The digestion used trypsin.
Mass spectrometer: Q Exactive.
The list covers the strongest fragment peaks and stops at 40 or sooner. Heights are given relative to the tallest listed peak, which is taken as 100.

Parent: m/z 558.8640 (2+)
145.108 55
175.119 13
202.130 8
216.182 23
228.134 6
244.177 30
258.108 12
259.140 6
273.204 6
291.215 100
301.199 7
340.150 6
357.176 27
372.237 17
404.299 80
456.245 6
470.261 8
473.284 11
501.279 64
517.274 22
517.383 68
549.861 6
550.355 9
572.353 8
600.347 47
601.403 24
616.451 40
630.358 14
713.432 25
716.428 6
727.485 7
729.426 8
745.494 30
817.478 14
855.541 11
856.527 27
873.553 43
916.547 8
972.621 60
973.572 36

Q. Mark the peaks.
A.
* 291.215 = y1
* 404.299 = y2
* 517.383 = y3
* 501.279 = b3
* 145.108 = cleaved tag
* 600.347 = b4
* 873.553 = y6
* 616.451 = y4
* 745.494 = y5
* 244.177 = b1
* 856.527 = y6-NH3
* 357.176 = internal-QEV
* 713.432 = b5
* 216.182 = a1
* 372.237 = b2
* 258.108 = internal-QE
* 855.541 = y6-H2O
* 473.284 = a3
* 550.355 = precursor-NH3++
* 470.261 = internal-QEVL
* 572.353 = a4
* 727.485 = y5-H2O
* 549.861 = precursor-H2O++
* 273.204 = y1-H2O

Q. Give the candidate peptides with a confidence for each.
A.
1. [iTRAQ4plex]-VQEVLLK[iTRAQ4plex] (secure, 99%)

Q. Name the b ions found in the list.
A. b1, b2, b3, b4 and b5.